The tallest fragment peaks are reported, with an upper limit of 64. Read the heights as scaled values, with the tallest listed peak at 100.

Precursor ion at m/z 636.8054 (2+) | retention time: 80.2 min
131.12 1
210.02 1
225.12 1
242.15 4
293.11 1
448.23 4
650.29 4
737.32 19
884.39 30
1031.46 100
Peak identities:
448.23	y3 +IC[+57.0215]R
650.29	y5 +SD
737.32	y6 +S
884.39	y7 +F
1031.46	y8 +F
242.15	b2 +LQ
225.12	b2-NH3
ID: LQFFSSDIC[+57.0215]R
Estimated confidence: 0.99
Mods: carbamidomethylation on C9 | Molecular formula: C56H85N15O17S | Precursor error: -0.5 ppm | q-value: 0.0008 | Species: Homo sapiens | Residues the ladder does not order: L1-Q2, S6-D7, I8-R10

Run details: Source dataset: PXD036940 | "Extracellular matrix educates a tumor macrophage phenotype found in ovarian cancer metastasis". Source organism: Homo sapiens. Sample details: clinical group: ovarian cancer metastasis; extract: ECM enrichment, urea solubilization, trypsin digest. Digestion was done with trypsin. MS/MS acquired on Q Exactive.